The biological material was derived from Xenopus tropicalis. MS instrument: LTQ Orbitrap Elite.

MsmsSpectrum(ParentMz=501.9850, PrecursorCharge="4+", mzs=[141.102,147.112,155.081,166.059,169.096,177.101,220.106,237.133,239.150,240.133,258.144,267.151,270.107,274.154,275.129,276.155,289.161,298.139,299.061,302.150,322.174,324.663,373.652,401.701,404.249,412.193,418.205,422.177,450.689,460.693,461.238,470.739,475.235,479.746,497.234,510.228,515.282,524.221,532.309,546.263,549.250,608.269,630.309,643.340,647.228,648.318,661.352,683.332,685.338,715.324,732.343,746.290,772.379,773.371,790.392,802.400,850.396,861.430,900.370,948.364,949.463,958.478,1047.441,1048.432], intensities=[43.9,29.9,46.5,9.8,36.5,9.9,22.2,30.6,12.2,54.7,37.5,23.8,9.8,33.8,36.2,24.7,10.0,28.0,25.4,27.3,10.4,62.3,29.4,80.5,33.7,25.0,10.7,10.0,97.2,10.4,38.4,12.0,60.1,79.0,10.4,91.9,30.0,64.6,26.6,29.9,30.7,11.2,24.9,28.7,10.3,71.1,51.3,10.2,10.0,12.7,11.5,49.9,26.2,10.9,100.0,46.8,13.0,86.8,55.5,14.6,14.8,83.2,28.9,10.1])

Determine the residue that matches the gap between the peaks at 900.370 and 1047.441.
Gap 147.071: phenylalanine (F), residue mass 147.068.

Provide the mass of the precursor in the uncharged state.
The expression (m/z − 1.00728) × 4 evaluates to 2003.911 Da.

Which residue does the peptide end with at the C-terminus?
K = lysine.

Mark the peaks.
147.112 → y1 +K
276.155 → y2 +E
404.249 → y3 +K
532.309 → y4 +Q
661.352 → y5 +E
790.392 → y6 +E
861.430 → y7 +A
958.478 → y8 +P
479.746 → y8++
630.309 → y11++ +PGF
237.133 → b2 +VH
746.290 → b6
373.652 → b6++
422.177 → b7++ +P
900.370 → b8 +G
450.689 → b8++
1047.441 → b9 +F
524.221 → b9++
608.269 → b11++ +PA
258.144 → y2-H2O
515.282 → y4-NH3
643.340 → y5-H2O
322.174 → y5-H2O++
772.379 → y6-H2O
773.371 → y6-NH3
470.739 → y8-H2O++
267.151 → b5-H3PO4++
648.318 → b6-H3PO4
324.663 → b6-H3PO4++
802.400 → b8-H3PO4
401.701 → b8-H3PO4++
949.463 → b9-H3PO4
475.235 → b9-H3PO4++
141.102 → internal PA-CO
155.081 → internal PG
169.096 → internal PA
270.107 → internal DPG
298.139 → internal PAE
302.150 → internal PGF
683.332 → internal PAEEQK
1048.432 → b9 M+1

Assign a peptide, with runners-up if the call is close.
VHRAS(+79.97)DPGFPAEEQKEK (0.99)

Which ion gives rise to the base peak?
Identity of m/z 790.392: y6 - the last 6 residues (EEQKEK), charge 1+.

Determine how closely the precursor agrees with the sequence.
Since the calculated m/z is 501.9848, the error works out to +0.3 ppm.

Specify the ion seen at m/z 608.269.
m/z 608.269 is assigned as b11++, that is, the first 11 residues (VHRASDPGFPA), charge 2+.

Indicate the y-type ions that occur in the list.
y1, y2, y3, y4, y5, y6, y7, y8 and y11.